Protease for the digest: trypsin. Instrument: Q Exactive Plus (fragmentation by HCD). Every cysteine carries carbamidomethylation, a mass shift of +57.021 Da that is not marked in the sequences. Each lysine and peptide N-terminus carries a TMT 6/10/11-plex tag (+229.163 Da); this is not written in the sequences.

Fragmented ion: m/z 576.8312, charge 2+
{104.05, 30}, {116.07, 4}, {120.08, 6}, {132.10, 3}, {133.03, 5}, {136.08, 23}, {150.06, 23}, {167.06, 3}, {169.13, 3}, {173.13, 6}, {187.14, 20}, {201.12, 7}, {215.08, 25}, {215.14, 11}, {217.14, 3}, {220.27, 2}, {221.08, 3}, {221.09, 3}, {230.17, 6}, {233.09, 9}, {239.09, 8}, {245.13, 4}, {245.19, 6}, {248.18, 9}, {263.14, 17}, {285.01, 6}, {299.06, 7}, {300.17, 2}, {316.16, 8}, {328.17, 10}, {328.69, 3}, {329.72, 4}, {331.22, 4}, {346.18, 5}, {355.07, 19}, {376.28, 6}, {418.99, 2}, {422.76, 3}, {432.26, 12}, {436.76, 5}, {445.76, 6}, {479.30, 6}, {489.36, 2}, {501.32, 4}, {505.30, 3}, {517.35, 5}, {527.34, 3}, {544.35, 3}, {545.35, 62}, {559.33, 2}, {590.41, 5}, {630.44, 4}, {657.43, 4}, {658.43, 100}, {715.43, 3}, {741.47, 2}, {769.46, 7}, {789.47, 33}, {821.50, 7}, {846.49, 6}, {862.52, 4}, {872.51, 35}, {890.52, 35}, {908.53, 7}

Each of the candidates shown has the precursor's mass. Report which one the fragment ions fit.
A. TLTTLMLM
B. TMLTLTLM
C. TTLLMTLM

Result: C, TTLLMTLM.

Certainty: 0.99
Ion assignments:
104.05 → Imm-M
150.06 → y1
187.14 → int TL-CO
215.08 → int MT-H2O
215.14 → int TL
230.17 → tag ion
233.09 → int MT
263.14 → y2
331.22 → b1
346.18 → y3-H2O
432.26 → b2
517.35 → a3
527.34 → b3-H2O
545.35 → b3
630.44 → a4
658.43 → b4
789.47 → b5
862.52 → a6
872.51 → b6-H2O
890.52 → b6